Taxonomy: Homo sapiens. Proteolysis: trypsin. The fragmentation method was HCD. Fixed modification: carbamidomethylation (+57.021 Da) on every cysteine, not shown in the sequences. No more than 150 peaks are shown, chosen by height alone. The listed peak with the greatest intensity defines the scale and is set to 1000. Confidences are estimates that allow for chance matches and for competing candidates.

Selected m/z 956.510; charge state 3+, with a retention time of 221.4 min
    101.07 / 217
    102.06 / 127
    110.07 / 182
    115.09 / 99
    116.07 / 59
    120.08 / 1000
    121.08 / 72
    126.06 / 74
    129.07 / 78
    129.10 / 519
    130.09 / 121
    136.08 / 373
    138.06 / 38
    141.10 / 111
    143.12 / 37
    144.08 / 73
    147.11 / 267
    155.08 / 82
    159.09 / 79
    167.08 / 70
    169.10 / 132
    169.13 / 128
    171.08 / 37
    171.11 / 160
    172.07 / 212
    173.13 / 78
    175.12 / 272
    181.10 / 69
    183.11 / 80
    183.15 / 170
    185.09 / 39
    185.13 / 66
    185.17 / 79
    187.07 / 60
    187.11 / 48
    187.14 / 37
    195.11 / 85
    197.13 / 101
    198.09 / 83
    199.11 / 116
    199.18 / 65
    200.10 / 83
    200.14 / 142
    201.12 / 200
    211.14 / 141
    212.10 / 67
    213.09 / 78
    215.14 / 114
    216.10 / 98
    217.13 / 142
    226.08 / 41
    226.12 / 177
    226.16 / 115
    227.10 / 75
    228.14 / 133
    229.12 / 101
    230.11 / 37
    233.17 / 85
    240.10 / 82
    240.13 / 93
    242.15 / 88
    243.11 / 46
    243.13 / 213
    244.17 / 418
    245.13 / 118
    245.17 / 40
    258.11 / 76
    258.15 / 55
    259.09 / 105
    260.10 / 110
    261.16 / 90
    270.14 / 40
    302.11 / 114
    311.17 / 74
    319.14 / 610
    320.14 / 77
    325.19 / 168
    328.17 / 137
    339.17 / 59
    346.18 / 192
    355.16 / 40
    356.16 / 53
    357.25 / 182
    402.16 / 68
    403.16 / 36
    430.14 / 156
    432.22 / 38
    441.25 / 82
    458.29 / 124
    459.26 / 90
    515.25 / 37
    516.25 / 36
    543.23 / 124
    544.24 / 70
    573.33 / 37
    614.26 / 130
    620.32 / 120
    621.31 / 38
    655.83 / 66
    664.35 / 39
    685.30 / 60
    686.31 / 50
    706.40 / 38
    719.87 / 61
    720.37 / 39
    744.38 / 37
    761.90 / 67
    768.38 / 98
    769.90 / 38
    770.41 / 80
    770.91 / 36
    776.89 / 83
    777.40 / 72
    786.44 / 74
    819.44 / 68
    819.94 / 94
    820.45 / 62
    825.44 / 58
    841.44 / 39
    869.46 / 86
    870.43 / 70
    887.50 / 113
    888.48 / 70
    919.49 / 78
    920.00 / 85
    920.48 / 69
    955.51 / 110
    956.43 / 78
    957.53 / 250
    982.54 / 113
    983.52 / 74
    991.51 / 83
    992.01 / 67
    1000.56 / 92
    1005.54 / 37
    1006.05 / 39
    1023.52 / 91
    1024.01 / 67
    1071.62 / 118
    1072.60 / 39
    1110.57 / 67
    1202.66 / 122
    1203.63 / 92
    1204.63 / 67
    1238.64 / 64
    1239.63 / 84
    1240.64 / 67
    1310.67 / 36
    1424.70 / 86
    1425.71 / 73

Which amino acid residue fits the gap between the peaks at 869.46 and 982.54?
Delta = 113.08; match: leucine or isoleucine (L/I) (residue mass 113.08).

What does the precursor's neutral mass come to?
Computed: 2866.508 Da. Method: (m/z − 1.00728) × 3.

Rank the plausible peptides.
TPASQDRILQEAQNLMALTNVDTPLK
Reliability: highly likely, 85%
Lower-ranked matches: another sequence or form - less likely, 15%

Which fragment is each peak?
- 101.07: imm. Q
- 102.06: imm. E
- 129.10: y1-18
- 130.09: y1-17
- 147.11: y1
- 171.11: a2
- 181.10: b2-18
- 199.11: b2
- 242.15: a3
- 270.14: b3
- 339.17: b4-18
- 357.25: y3
- 458.29: y4
- 573.33: y5
- 620.32: b11^2
- 655.83: b12^2
- 706.40: y13-18^2
- 719.87: b13^2
- 720.37: b13^2 isotope
- 768.38: b14-17^2
- 770.41: y14-18^2
- 770.91: y14-18^2 isotope
- 776.89: b14^2
- 777.40: b14^2 isotope
- 786.44: y7
- 869.46: b8
- 887.50: y8
- 982.54: b9
- 983.52: y9-17
- 991.51: y18-17^2
- 992.01: y18-17^2 isotope
- 1000.56: y9
- 1071.62: y10
- 1110.57: b10
- 1202.66: y11
- 1239.63: b11
- 1240.64: b11 isotope
- 1310.67: b12

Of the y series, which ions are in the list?
y1, y3, y4, y5, y7, y8, y9, y10 and y11.